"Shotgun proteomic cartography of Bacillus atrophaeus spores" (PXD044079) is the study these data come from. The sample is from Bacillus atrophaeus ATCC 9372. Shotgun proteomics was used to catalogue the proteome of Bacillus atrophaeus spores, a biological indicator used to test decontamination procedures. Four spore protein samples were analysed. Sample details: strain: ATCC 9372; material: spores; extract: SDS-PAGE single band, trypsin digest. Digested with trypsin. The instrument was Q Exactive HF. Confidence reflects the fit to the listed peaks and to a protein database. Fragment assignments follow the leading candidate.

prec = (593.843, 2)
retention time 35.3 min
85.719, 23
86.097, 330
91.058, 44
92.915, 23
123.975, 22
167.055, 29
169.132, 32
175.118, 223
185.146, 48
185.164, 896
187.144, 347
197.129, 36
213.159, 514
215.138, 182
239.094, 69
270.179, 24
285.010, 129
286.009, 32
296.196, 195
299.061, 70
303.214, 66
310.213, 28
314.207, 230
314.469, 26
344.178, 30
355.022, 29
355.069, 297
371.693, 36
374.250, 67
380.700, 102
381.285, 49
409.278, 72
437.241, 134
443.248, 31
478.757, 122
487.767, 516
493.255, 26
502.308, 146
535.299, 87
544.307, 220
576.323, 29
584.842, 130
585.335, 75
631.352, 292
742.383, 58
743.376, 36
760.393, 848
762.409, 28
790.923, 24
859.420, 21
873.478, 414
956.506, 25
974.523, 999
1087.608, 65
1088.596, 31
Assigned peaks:
y1 175.118
y2 303.214
y3 374.250
y4 502.308
y5 631.352
y6 760.393
y6^2+ 380.700
y7 873.478
y7^2+ 437.241
y8 974.523
y8^2+ 487.767
y9 1087.608
y9^2+ 544.307
b2 213.159
b3 314.207
y6-18 742.383
y6-18^2+ 371.693
y8-18 956.506
y8-18^2+ 478.757
y9-18^2+ 535.299
b3-18 296.196
b4-18 409.278
a2 185.164
precursor-18^2+ 584.842
LT-28 internal 187.144
LT-18 internal 197.129
LT internal 215.138
TIE internal 344.178
L/I immonium 86.097
Putative peptide: VLTIEEQAKR
Estimated confidence: confident
Lower-ranked matches: none in contention
Modifications: none
Molecular formula: C51H91N15O17
Monoisotopic mass: 1185.6717 Da
Taxon: Bacillus atrophaeus
Neutral mass: 1185.671 Da